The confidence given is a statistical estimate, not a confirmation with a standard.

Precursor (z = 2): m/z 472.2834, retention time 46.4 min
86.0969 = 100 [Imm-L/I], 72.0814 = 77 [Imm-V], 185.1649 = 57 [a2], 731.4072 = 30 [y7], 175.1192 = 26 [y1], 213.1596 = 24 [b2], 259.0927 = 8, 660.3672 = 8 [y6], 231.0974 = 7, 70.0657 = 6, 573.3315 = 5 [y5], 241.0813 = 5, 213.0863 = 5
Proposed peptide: VLASGLVER
Posterior probability: 0.99
Could also be: nothing close
Chemical formula: C41H74N12O13
Monoisotopic mass: 942.5498 Da
Mass error: +2.6 ppm
Intensity explained: 91%
Backbone bonds with an ion: 4 of 8
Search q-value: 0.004
Protein: Acetate kinase (ackA, A0A147F8I0)
Residues: 26-34
Order taken from the database: V1-L2, G5-E8

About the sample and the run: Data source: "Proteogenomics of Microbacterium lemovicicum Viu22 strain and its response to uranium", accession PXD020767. Sample from Microbacterium sp. LEw-1055. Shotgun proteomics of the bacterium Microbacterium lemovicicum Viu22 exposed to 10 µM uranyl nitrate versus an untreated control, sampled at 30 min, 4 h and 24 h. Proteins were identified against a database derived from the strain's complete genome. Sample details: strain: Viu22. Cleaved with trypsin. Instrument | Q Exactive HF.